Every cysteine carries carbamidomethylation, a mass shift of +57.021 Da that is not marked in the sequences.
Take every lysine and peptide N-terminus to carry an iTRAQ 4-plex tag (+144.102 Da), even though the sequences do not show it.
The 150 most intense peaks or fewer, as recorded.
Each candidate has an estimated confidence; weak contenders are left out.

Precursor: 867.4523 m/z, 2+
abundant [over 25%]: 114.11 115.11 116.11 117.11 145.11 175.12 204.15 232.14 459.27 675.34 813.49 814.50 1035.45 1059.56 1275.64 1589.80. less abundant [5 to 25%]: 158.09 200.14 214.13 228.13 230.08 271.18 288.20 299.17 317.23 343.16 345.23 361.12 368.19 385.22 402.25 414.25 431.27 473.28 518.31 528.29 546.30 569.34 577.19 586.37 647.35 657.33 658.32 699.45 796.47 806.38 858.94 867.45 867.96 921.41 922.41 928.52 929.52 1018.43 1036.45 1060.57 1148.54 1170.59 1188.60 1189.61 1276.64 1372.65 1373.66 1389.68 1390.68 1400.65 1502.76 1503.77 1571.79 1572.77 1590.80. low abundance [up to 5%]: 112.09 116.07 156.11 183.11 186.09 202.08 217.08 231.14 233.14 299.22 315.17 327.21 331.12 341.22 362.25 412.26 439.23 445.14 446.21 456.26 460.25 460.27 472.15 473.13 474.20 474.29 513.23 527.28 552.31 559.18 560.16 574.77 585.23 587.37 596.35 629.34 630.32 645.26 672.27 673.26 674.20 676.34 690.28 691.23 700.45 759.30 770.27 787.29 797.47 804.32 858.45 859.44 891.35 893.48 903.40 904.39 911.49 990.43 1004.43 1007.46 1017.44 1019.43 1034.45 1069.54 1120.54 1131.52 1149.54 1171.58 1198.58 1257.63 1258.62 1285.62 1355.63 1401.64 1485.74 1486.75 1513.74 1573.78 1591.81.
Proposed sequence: SLNSEMDNILANLR (confidence 99%)
Modifications: only the fixed ones
Elemental formula: C69[13C]3H124N21[15N]O25S
Theoretical neutral mass: 1732.8900 Da
Precursor mass error: +0.0 ppm
Share of listed intensity explained: 85%
Cleavages seen: 13 of 13
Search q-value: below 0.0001
Species: Mus musculus
Observed mass: 1732.890 Da
Residues whose order the peaks leave open: none
Peak assignments: 813.49 = y7; 116.11 = reporter ion; 117.11 = reporter ion; 232.14 = b1; 115.11 = reporter ion; 114.11 = reporter ion; 175.12 = y1; 459.27 = b3; 1059.56 = y9; 204.15 = a1; 1035.45 = b8; 1275.64 = y11; 814.50 = y7 13C; 675.34 = b5; 145.11 = cleaved tag; 1389.68 = y12; 473.28 = y4; 586.37 = y5; 928.52 = y8; 921.41 = b7; 1188.60 = y10; 345.23 = b2; 1502.76 = y13; 1276.64 = y11 13C; 528.29 = b4-H2O; 288.20 = y2; 317.23 = a2; 402.25 = y3; 1060.57 = y9 13C; 1390.68 = y12 13C; 385.22 = y3-NH3; 546.30 = b4; 699.45 = y6; 200.14 = int LN-CO; 228.13 = int LN; 796.47 = y7-NH3; 431.27 = a3; 867.45 = precursor^2; 1503.77 = y13 13C; 657.33 = b5-H2O; 1372.65 = y12-NH3; 1036.45 = b8 13C; 1189.61 = y10 13C; 1148.54 = b9; 867.96 = precursor^2 13C; 271.18 = y2-NH3; 518.31 = a4; 806.38 = b6; 158.09 = y1-NH3; 299.17 = int LAN; 858.94 = precursor-NH3^2; 361.12 = int MDN; 647.35 = a5; 929.52 = y8 13C; 230.08 = int DN; 658.32 = b5-NH3; 1018.43 = b8-NH3; 343.16 = int DNI; 1373.66 = y12-NH3 13C; 922.41 = b7 13C; 569.34 = y5-NH3; 1170.59 = y10-H2O; 412.26 = int NILA; 456.26 = y4-NH3; 859.44 = precursor-NH3^2 13C; 587.37 = y5 13C; 474.20 = int MDNI; 341.22 = int NIL; 904.39 = b7-NH3; 676.34 = b5 13C; 186.09 = int AN; 797.47 = y7-NH3 13C; 327.21 = b2-H2O; 911.49 = y8-NH3; 202.08 = int NS; 474.29 = y4 13C; 1149.54 = b9 13C; 1485.74 = y13-NH3; 1257.63 = y11-H2O; 1007.46 = a8; 315.17 = int LNS; 1017.44 = b8-H2O; 858.45 = precursor-H2O^2; 217.08 = int SE; 700.45 = y6 13C; 1019.43 = b8-NH3 13C; 903.40 = b7-H2O; 112.09 = immonium R-NH3; 233.14 = b1 13C; 460.27 = b3 13C; 1131.52 = b9-NH3; 1120.54 = a9; 331.12 = int NSE; 1486.75 = y13-NH3 13C

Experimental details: Sample: Mus musculus. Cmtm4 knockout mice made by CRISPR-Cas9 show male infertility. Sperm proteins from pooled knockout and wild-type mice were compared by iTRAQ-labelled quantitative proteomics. Sample details: material: sperm; itraq mix: Cmtm4 knockout and wild type. Digestion: trypsin. Instrument | Q Exactive.